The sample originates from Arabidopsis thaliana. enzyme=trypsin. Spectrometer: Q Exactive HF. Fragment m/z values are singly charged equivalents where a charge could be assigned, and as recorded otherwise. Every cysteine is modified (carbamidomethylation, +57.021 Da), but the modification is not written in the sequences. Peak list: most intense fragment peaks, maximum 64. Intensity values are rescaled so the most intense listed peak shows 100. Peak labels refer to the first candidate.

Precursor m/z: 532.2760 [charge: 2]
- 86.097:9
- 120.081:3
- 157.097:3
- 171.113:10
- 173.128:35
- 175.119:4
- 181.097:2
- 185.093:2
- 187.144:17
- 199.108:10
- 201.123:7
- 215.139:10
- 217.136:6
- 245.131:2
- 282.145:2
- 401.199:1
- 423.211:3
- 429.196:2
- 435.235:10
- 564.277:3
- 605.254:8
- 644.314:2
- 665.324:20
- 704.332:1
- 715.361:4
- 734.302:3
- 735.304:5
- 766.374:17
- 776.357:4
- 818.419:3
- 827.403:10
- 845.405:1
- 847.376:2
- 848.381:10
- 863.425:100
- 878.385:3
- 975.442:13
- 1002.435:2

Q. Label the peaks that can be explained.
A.
- 86.097: imm L/I
- 171.113: int. PT-CO
- 173.128: a_2
- 175.119: y_1
- 181.097: int. PT-H2O
- 199.108: int. PT
- 201.123: b_2
- 423.211: y_7-H2O++
- 429.196: int. PTTE
- 435.235: y_3
- 564.277: y_4
- 665.324: y_5
- 766.374: y_6
- 863.425: y_7

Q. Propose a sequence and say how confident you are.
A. SIPTTEPYR (prob. 99%)

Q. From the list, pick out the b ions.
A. b2.

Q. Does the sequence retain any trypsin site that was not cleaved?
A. No missed sites.